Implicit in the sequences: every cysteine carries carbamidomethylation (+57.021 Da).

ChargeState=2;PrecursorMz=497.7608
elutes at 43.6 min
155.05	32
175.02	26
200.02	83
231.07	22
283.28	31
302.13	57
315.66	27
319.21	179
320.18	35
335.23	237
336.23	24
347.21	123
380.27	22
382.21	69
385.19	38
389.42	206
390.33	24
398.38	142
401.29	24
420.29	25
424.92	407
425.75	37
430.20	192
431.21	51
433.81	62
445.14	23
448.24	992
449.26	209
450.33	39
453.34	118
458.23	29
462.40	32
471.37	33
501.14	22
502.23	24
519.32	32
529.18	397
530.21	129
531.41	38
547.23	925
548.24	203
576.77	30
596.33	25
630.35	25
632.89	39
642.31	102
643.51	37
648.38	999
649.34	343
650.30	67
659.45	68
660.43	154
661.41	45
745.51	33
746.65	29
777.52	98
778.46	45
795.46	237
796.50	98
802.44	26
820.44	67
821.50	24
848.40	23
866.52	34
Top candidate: AGAFTVICR
Conf.: confident
PTMs: only the fixed ones | Chemical formula: C43H71N13O12S | Calculated mass: 993.5066 Da | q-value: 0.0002 | Protein: Aspartate aminotransferase, mitochondrial (GOT2, P00508) | Residues: 281-289 | Organism: Gallus gallus | Observed mass: 993.507 Da
Marked peaks:
648.38: y5
448.24: y3 or b5
547.23: y4 or b6
424.92: y7-H2O^2
649.34: y5 13C
795.46: y6
335.23: y2
389.42: y6-H2O^2
430.20: b5-H2O or y3-H2O
319.21: a4
660.43: b7
398.38: y6^2
347.21: b4
453.34: y8-H2O^2
642.31: b7-H2O
796.50: y6 13C
777.52: y6-H2O
200.02: b3
820.44: b8
661.41: b7 13C
866.52: y7
519.32: a6
802.44: b8-H2O
630.35: y5-H2O
420.29: a5
821.50: b8 13C
848.40: y7-H2O

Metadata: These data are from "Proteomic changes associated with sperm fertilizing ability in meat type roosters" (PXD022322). The sample analysed here came from Gallus gallus. Protease used: trypsin. Recorded on LTQ Orbitrap Velos. Fragments were measured at unit resolution, so match them within 0.5 m/z.